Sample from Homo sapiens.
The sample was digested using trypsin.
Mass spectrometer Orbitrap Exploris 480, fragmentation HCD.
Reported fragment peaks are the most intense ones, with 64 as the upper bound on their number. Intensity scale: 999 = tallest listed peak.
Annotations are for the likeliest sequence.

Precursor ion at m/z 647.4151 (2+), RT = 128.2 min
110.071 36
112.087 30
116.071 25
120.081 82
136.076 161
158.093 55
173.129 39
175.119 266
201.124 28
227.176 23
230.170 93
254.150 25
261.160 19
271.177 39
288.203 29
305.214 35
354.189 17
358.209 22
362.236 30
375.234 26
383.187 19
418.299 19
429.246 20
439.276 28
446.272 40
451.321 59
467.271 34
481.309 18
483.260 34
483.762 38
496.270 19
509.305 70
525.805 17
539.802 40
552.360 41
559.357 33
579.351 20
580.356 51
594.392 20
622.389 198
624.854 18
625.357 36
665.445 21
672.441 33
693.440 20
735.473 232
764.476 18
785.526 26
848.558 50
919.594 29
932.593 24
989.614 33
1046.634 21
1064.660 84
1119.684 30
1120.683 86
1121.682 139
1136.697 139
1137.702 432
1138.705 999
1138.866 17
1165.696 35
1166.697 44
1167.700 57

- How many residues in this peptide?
  The peptide has 9 residues.

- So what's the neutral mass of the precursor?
  Evaluating 2 × (m/z − 1.00728) gives 1292.816 Da.

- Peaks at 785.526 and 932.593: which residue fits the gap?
  That is a gap of 147.067, so it matches phenylalanine (F) (residue mass 147.068).

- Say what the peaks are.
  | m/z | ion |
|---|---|
| 112.087 | imm. R-NH3 |
| 120.081 | imm. F |
| 158.093 | y1-NH3 |
| 175.119 | y1 |
| 271.177 | y2-NH3 |
| 288.203 | y2 |
| 305.214 | whole tag |
| 358.209 | y3-NH3 |
| 362.236 | b1 |
| 375.234 | y3 |
| 429.246 | y4-NH3 |
| 446.272 | y4 |
| 481.309 | a2 |
| 509.305 | b2 |
| 559.357 | y5 |
| 594.392 | a3 |
| 622.389 | b3 |
| 672.441 | y6 |
| 735.473 | b4 |
| 785.526 | y7 |
| 848.558 | b5 |
| 919.594 | b6 |
| 932.593 | y8 |

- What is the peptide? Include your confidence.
  (+304.21)-GFLLLASLR
Certainty: firm, 99%

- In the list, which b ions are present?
  b1, b2, b3, b4, b5 and b6.